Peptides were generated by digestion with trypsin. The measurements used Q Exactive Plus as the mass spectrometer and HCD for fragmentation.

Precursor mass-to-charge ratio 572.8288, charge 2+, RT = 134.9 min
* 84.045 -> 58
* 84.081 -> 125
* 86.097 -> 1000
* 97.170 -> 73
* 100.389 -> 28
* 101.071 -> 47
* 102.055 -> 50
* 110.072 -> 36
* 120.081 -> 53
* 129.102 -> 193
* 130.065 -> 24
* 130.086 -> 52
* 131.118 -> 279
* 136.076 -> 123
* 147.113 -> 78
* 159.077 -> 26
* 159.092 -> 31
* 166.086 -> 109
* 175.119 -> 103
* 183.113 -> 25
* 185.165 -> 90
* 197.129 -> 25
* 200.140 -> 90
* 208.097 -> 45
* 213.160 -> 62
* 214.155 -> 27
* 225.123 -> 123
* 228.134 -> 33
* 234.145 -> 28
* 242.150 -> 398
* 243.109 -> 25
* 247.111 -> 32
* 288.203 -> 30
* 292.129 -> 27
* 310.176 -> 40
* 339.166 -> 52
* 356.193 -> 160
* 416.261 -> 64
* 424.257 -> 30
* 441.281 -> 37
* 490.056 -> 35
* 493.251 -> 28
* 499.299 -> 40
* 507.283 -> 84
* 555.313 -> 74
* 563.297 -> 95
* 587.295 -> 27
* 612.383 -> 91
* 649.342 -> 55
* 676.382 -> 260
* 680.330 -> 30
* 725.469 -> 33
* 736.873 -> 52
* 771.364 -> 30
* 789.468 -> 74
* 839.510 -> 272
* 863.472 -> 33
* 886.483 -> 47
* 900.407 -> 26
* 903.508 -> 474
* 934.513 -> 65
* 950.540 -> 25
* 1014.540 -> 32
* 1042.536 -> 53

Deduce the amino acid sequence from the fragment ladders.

Given a precursor m/z of 572.8288 and a charge of 2+, the neutral mass equals 1143.643 Da.

y ions, from the C-terminus, starting at water plus a proton (19.018):
y1 175.119: +156.101 = R
y2 288.203: +113.084 = L/I
y3 416.261: +128.058 = Q
y4 563.297: +147.036 = M(+15.99)
y5 676.382: +113.085 = L/I
y6 789.468: +113.086 = L/I
y7 903.508: +114.040 = N
From the last y ion up to MH+: 241.14 = maybe L/I + Q; order not shown

b-ion series, N-terminus onward, starting at 1.007 (a proton):
b2 242.150: +241.143 = maybe L/I + Q; order not shown
b3 356.193: +114.043 = N

Together the steps give [gap 241.143]NLLM[Oxidation]QLR, with each open stretch written as its mass. L is written for L/I.

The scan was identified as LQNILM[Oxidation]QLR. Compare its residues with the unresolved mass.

The gap of 241.143 is LQ, calculated 241.143.
Whole peptide: calculated 1143.643 Da, measured 1143.643.

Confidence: 99%
Peak assignments: [(84.045, "Imm-Q-NH3"), (86.097, "Imm-L/I"), (101.071, "Imm-Q"), (175.119, "y1"), (200.140, "internal NI-CO"), (214.155, "a2"), (225.123, "b2-NH3"), (228.134, "internal NI"), (242.150, "b2"), (243.109, "internal QN"), (288.203, "y2"), (339.166, "b3-NH3"), (356.193, "b3"), (416.261, "y3"), (499.299, "y4-CH4SO"), (563.297, "y4"), (612.383, "y5-CH4SO"), (676.382, "y5"), (725.469, "y6-CH4SO"), (789.468, "y6"), (839.510, "y7-CH4SO"), (886.483, "y7-NH3"), (903.508, "y7"), (1014.540, "y8-NH3")]